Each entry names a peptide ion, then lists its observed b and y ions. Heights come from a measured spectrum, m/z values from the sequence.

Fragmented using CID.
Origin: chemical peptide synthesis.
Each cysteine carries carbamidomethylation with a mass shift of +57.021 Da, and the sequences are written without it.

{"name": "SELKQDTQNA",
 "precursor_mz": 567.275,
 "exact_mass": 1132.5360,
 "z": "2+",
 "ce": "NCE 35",
 "peaks": [[204.098,20,"y2"],[217.082,25,"b2"],[330.166,13,"b3"],[332.156,4,"y3"],[401.701,1,"b7++"],[433.204,19,"y4"],[458.261,9,"b4"],[465.730,10,"b8++"],[522.751,100,"b9++"],[523.759,9,"y9++"],[548.231,35,"y5"],[586.320,10,"b5"],[676.290,6,"y6"],[701.346,23,"b6"],[802.394,9,"b7"],[804.385,28,"y7"],[917.469,32,"y8"],[930.453,48,"b8"]]}

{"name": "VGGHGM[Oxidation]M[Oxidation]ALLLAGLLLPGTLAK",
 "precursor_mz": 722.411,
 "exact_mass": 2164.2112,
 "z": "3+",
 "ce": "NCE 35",
 "peaks": [[489.303,2,"y5"],[500.241,3,"b10++"],[527.337,1,"y11++"],[556.783,7,"b11++"],[583.879,2,"y12++"],[586.356,62,"y6"],[592.302,15,"b12++"],[620.812,36,"b13++"],[640.421,2,"y13++"],[677.354,35,"b14++"],[696.963,2,"y14++"],[699.440,50,"y7"],[702.270,3,"b7"],[733.897,46,"b15++"],[790.439,100,"b16++"],[812.524,19,"y8"],[838.965,3,"b17++"],[867.476,2,"b18++"],[886.391,2,"b9"],[918.000,4,"b19++"],[925.608,10,"y9"],[974.542,7,"b20++"],[982.630,18,"y10"],[999.475,2,"b10"],[1010.060,12,"b21++"],[1053.667,2,"y11"]]}

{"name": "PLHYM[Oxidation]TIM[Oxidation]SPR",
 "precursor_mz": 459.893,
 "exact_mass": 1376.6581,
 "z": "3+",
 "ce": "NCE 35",
 "peaks": [[253.623,3,"y4++"],[272.172,2,"y2"],[310.165,2,"y5++"],[329.655,6,"b5++"],[348.203,5,"b3"],[359.204,14,"y3"],[380.178,12,"b6++"],[434.207,3,"y7++"],[436.720,19,"b7++"],[506.239,100,"y4"],[510.238,5,"b8++"],[511.266,3,"b4"],[515.738,7,"y8++"],[584.268,2,"y9++"],[619.323,4,"y5"],[640.810,2,"y10++"],[658.302,4,"b5"],[720.371,4,"y6"],[759.349,12,"b6"],[872.433,2,"b7"]]}

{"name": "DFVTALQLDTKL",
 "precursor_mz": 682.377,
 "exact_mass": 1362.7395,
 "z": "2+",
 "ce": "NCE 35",
 "peaks": [[260.197,3,"y2"],[263.103,8,"b2"],[359.211,2,"y6++"],[361.245,6,"y3"],[362.171,11,"b3"],[451.271,2,"y8++"],[463.219,8,"b4"],[476.271,12,"y4"],[534.256,14,"b5"],[551.329,36,"y10++"],[589.356,9,"y5"],[616.830,100,"b11++"],[647.340,67,"b6"],[717.414,9,"y6"],[775.398,24,"b7"],[830.498,9,"y7"],[888.483,25,"b8"],[901.535,7,"y8"],[1002.583,11,"y9"],[1003.509,15,"b9"],[1101.651,3,"y10"],[1104.557,31,"b10"],[1232.652,19,"b11"]]}

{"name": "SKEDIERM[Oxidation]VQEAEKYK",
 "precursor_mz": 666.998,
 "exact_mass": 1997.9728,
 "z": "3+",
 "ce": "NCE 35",
 "peaks": [[216.134,5,"b2"],[310.176,5,"y2"],[345.177,5,"b3"],[351.669,1,"b6++"],[384.200,1,"y6++"],[429.719,2,"b7++"],[438.271,4,"y3"],[460.204,8,"b4"],[497.764,2,"y8++"],[503.237,5,"b8++"],[552.771,10,"b9++"],[567.314,7,"y4"],[571.282,5,"y9++"],[573.288,6,"b5"],[616.801,10,"b10++"],[638.351,15,"y5"],[649.332,37,"y10++"],[681.322,7,"b11++"],[702.330,4,"b6"],[713.853,8,"y11++"],[716.840,5,"b12++"],[767.393,13,"y6"],[770.395,29,"y12++"],[781.362,16,"b13++"],[827.909,37,"y13++"],[845.409,14,"b14++"],[858.432,4,"b7"],[892.430,100,"y14++"],[895.452,12,"y7"],[926.941,38,"b15++"],[956.478,1,"y15++"],[994.520,2,"y8"],[1005.467,1,"b8"],[1104.535,2,"b9"]]}

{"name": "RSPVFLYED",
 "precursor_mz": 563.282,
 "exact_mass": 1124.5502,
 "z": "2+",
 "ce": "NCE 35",
 "peaks": [[263.087,9,"y2"],[350.711,2,"b6++"],[426.151,21,"y3"],[432.242,17,"b7++"],[440.262,12,"b4"],[496.764,100,"b8++"],[539.235,10,"y4"],[587.330,11,"b5"],[686.303,10,"y5"],[700.414,39,"b6"],[863.477,32,"b7"],[882.424,1,"y7"],[992.520,5,"b8"]]}